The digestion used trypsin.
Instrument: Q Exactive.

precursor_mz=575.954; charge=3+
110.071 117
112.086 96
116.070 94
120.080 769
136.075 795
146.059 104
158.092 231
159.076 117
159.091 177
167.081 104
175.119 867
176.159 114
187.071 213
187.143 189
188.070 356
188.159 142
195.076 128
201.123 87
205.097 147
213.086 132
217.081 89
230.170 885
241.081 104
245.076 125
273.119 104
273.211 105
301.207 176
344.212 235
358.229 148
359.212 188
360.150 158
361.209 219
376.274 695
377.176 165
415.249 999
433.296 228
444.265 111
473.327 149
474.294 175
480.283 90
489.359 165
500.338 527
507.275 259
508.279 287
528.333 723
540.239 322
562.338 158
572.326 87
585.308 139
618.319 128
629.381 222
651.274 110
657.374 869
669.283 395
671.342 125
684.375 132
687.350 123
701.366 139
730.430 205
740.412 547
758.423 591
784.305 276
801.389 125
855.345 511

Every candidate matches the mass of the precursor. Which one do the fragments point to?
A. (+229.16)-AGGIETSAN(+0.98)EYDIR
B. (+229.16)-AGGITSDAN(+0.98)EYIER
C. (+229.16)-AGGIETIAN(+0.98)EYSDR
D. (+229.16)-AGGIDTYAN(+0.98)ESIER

Chosen: C ((+229.16)-AGGIETIAN(+0.98)EYSDR).

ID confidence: 99%
Explained peaks:
112.086 → imm R-17
136.075 → imm Y
158.092 → y1-17
159.076 → int AN(+0.98)-28
175.119 → y1
187.071 → int AN(+0.98)
217.081 → int N(+0.98)E-28
230.170 → tag ion
245.076 → int N(+0.98)E
273.119 → y2-17
273.211 → a1
301.207 → b1
358.229 → b2
360.150 → y3-17
377.176 → y3
415.249 → b3
500.338 → a4
528.333 → b4
540.239 → y4
629.381 → a5
651.274 → y5-18
657.374 → b5
669.283 → y5
730.430 → a6
740.412 → b6-18
758.423 → b6
784.305 → y6
855.345 → y7